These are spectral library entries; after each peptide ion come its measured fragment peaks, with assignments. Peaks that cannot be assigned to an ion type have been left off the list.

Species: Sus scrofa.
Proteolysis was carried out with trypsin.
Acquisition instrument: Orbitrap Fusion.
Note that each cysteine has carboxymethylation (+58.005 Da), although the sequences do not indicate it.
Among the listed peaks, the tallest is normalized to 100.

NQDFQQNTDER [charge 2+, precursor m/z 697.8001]
```
175.120 <19.5> y1
215.116 <3.4> a2
225.101 <4.3> b2-H2O
226.084 <36.1> b2-NH3
243.111 <50.4> b2
244.094 <4.4> int QD
276.138 <4.9> int FQ
286.151 <5.4> y2-H2O
304.165 <78.9> y2
340.130 <5.3> b3-H2O
341.113 <15.8> b3-NH3
358.140 <36.6> b3
391.167 <3.6> int QDF
404.198 <3.2> int FQQ
419.193 <13.5> y3
436.700 <4.0> y7-H2O 2+
477.216 <4.0> a4
488.181 <4.3> b4-NH3
505.210 <8.2> b4
520.243 <17.4> y4
631.781 <9.1> y10-H2O 2+
633.275 <4.1> b5
634.286 <52.8> y5
744.337 <9.9> y6-H2O
745.322 <24.7> y6-NH3
762.347 <64.9> y6
872.395 <10.0> y7-H2O
873.381 <29.8> y7-NH3
890.408 <62.4> y7
1020.443 <5.3> y8-NH3
1037.477 <68.3> y8
1135.486 <11.9> y9-NH3
1152.505 <100.0> y9
```
Confidence in the match: high

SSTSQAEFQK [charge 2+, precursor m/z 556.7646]
```
120.082 <11.7> immonium F
129.104 <21.1> y1-H2O
130.088 <14.7> y1-NH3
147.078 <41.9> a2
147.115 <29.6> y1
157.063 <9.4> b2-H2O
161.094 <16.7> int ST-CO
171.078 <23.8> int ST-H2O
175.073 <31.0> b2
189.089 <15.5> int ST
198.090 <3.0> int SQ-H2O
200.106 <4.1> int QA
201.090 <5.4> int AE
216.101 <14.9> int SQ
257.164 <15.3> y2-H2O
258.112 <37.0> b3-H2O
258.148 <27.3> y2-NH3
275.175 <22.9> y2
276.138 <20.3> int FQ
287.139 <6.3> int SQA
299.139 <13.7> int TSQ-H2O
317.150 <4.7> int TSQ
329.151 <5.3> int QAE
345.146 <10.2> b4-H2O
348.160 <6.6> int AEF
366.692 <9.4> y6-H2O 2+
388.190 <5.3> int TSQA
410.703 <4.4> y7-NH3 2+
416.184 <9.2> int SQAE
419.214 <3.3> y7 2+
422.246 <56.4> y3
460.734 <20.9> y8-H2O 2+
476.220 <6.5> int QAEF
533.279 <10.8> y4-H2O
551.290 <35.4> y4
605.299 <6.5> y5-NH3
622.328 <100.0> y5
732.378 <13.0> y6-H2O
733.364 <41.4> y6-NH3
750.388 <40.1> y6
819.408 <6.6> y7-H2O
820.398 <10.1> y7-NH3
837.420 <95.8> y7
920.465 <3.1> y8-H2O
921.445 <5.7> y8-NH3
938.468 <43.4> y8
```
Confidence in the match: high

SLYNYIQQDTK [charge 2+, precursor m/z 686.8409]
```
129.102 <15.3> y1-H2O
130.086 <6.8> y1-NH3
136.075 <93.0> immonium Y
147.113 <17.4> y1
173.128 <100.0> a2
201.123 <37.2> b2
242.150 <8.7> int IQ
248.160 <21.2> y2
278.114 <36.9> int YN
363.189 <9.8> y3
364.189 <10.2> b3
391.200 <8.7> int LYN
441.177 <16.9> int YNY
460.225 <9.2> b4-H2O
485.239 <6.5> int IQQD
491.248 <25.7> y4
586.782 <8.1> y9 2+
601.292 <12.1> y5-H2O
602.282 <23.4> y5-NH3
619.306 <55.4> y5
624.274 <7.9> b5-NH3
634.315 <11.2> y10-H2O 2+
641.296 <16.8> b5
732.390 <94.2> y6
895.452 <76.9> y7
1009.496 <93.9> y8
1155.538 <20.1> y9-NH3
1172.559 <63.3> y9
```
Confidence in the match: high